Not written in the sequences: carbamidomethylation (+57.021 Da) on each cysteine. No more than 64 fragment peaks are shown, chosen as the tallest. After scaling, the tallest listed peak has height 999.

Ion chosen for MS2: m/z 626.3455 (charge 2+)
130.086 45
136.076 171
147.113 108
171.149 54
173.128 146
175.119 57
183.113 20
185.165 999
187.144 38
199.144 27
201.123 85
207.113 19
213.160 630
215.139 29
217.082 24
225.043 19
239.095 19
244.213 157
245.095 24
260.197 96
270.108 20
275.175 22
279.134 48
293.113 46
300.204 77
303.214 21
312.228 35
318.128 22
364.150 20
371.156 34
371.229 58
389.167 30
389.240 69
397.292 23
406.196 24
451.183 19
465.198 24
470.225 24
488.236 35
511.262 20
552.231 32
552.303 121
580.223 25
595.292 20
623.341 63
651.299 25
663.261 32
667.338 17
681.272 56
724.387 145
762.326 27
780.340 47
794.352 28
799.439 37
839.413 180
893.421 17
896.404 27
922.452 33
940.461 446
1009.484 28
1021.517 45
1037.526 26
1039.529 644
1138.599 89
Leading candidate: IVVTDTAYELK 0.99
Molecular formula: C57H94N12O19
Precursor mass error: +0.5 ppm
Backbone bonds with an ion: 10 of 10
Assigned peaks:
a2: 185.17
y9: 1039.53
b2: 213.16
y8: 940.46
y7: 839.41
Imm-Y: 136.08
int. VT-CO: 173.13
y6: 724.39
y4: 552.30
y1: 147.11
y2: 260.20
y10: 1138.60
int. VT: 201.12
y3: 389.24
y5: 623.34
y3-H2O: 371.23
int. VV-CO: 171.15
int. YE: 293.11
y9-H2O: 1021.52
y1-NH3: 130.09
b3: 312.23
y8-H2O: 922.45
int. TDTA: 389.17
int. VV: 199.14
int. TAYE: 465.20
int. TD: 217.08
int. YEL: 406.20
int. TDT: 318.13
y9-H2O++: 511.26
int. VT-H2O: 183.11
int. AYE: 364.15
int. DTAY: 451.18

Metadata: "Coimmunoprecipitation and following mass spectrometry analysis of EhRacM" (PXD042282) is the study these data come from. organism=Entamoeba histolytica HM-1:IMSS. The sample: strain: HM-1:IMSS; material: trophozoites; genotype: empty vector (pEhEx-HA mock); treatment: DSP crosslinking; medium: BIS medium; extract: anti-HA co-immunoprecipitation eluate. The peptides result from digestion with trypsin. The spectra were recorded on Orbitrap Fusion Lumos.